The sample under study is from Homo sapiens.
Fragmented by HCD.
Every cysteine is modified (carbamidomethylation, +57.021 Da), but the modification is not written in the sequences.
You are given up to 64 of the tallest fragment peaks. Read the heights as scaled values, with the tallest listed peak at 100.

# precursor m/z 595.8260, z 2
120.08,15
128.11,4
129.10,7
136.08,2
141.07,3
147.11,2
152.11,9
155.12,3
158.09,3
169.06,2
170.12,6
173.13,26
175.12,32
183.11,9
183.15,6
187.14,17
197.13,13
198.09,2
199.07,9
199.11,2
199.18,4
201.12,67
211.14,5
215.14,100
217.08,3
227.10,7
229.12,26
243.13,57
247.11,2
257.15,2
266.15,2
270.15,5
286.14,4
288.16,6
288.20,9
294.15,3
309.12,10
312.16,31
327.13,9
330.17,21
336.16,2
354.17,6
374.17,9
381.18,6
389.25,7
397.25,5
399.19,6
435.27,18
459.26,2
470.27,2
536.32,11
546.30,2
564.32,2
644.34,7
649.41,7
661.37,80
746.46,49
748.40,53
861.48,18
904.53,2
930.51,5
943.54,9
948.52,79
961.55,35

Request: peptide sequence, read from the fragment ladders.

The 2+ precursor at m/z 595.8260 corresponds to a neutral mass of 1189.637 Da.

Beginning at water plus a proton (19.018), read the y ions from the C-terminus:
y1 175.12: +156.10 = R
y2 288.20: +113.08 = L/I
y3 435.27: +147.07 = F
y4 564.32: +129.05 = E
y5 661.37: +97.05 = P
y6 748.40: +87.03 = S
y7 861.48: +113.08 = L/I
y8 948.52: +87.04 = S
How far from the last y ion to MH+? 242.12 = a gap that may be E + L/I, or K + N (this step gives no order)

The b series is read from the N-terminus and starts from a proton (1.007):
b2 243.13: +242.12 = a gap that may be E + L/I, or K + N (this step gives no order)
b3 330.17: +87.04 = S

What the steps support is <242.12>SLSPEFLR; they leave the rest open. L stands for leucine or isoleucine, which have the same mass.

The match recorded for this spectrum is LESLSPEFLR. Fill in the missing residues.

LE accounts for the 242.12 gap (calc. 242.127).
Whole peptide: calculated 1189.634 Da, measured 1189.637.

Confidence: very high, 99%
Labelled peaks: 120.08 is imm(F); 158.09 is y1-NH3+; 173.13 is int. SL-CO; 175.12 is y1+; 183.11 is int. SL-H2O; 199.07 is int. ES-H2O; 199.11 is int. PE-CO; 201.12 is int. SL; 215.14 is a2+; 217.08 is int. ES; 227.10 is int. PE; 243.13 is b2+; 270.15 is int. SLS-H2O; 288.16 is int. SLS; 288.20 is y2+; 312.16 is b3-H2O+; 330.17 is b3+; 374.17 is int. PEF; 435.27 is y3+; 546.30 is y4-H2O+; 564.32 is y4+; 644.34 is y5-NH3+; 661.37 is y5+; 748.40 is y6+; 861.48 is y7+; 930.51 is y8-H2O+; 948.52 is y8+